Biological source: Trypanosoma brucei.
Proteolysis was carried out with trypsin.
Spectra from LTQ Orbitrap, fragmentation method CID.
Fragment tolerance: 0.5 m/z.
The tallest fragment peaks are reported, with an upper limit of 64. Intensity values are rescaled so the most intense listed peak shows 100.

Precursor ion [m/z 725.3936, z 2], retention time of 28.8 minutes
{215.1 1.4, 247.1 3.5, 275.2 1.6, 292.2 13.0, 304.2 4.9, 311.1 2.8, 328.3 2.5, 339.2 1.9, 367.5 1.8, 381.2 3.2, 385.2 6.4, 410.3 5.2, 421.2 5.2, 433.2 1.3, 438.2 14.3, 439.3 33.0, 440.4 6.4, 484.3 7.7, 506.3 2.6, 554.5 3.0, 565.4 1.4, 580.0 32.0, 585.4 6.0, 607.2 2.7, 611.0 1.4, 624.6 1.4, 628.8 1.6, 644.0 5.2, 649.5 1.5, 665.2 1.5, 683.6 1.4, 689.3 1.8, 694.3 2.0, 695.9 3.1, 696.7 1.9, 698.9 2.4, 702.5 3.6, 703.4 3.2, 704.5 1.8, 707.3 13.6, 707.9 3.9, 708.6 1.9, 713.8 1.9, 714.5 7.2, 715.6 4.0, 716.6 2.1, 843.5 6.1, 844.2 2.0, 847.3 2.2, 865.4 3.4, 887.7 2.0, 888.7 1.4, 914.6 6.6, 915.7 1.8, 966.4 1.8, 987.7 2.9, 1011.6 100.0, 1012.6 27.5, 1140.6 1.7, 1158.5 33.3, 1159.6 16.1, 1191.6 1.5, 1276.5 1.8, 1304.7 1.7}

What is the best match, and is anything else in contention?
YKFPAEETPLVR (prob. 99%)

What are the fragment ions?
484.3: y(4)+, 585.4: y(5)+, 714.5: y(6)+, 843.5: y(7)+, 914.6: y(8)+, 1011.6: y(9)+, 506.3: y(9)++, 1158.5: y(10)+, 580.0: y(10)++, 644.0: y(11)++, 292.2: b(2)+, 439.3: b(3)+, 865.4: b(7)+, 966.4: b(8)+, 421.2: b(3)-H2O+, 847.3: b(7)-H2O+, 440.4: b(3)+ 13C, 715.6: y(6)+ 13C, 915.7: y(8)+ 13C, 1012.6: y(9)+ 13C